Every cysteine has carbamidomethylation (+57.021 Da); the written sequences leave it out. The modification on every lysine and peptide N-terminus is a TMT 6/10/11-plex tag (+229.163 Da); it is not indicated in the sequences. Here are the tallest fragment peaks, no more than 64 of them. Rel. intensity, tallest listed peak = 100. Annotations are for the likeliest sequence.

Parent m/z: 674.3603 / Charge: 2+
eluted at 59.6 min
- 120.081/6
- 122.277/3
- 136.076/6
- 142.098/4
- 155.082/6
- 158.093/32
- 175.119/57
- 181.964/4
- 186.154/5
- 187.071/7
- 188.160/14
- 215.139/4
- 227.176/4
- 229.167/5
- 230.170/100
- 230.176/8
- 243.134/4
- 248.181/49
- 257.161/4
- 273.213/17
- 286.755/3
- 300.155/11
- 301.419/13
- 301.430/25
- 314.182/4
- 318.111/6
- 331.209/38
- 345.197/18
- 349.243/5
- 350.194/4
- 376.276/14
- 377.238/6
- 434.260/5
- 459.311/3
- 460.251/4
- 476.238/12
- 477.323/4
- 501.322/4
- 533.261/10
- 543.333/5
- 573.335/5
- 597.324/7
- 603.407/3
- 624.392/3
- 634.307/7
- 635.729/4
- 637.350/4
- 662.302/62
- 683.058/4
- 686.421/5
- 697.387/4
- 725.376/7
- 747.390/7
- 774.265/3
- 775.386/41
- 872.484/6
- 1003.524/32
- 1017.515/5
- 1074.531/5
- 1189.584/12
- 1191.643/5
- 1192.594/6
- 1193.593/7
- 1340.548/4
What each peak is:
y1	175.119
y3	331.209
y4	460.251
y5	573.335
y6	686.421
y8	872.484
y9	1003.524
b1	345.197
b2	476.238
b3	533.261
b4	662.302
b5	775.386
b7	1017.515
b8	1074.531
y1-NH3	158.093
y2-NH3	257.161
y3-NH3	314.182
a4	634.307
a5	747.390
internal-GE	187.071
internal-EL-CO	215.139
internal-LI	227.176
internal-EL	243.134
internal-GEL	300.155
internal-MGE	318.111
tag ion	230.170
Best candidate: DMGELIEGVR
P(correct): 99%
Precursor mass error: -0.5 ppm
Bonds covered: 9 of 9
Species: Mus musculus
Measured neutral mass: 1346.706 Da

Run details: Organism(s): Mus musculus. For digestion, trypsin was used. Peptides were fragmented with HCD and the spectra were recorded on Q Exactive HF.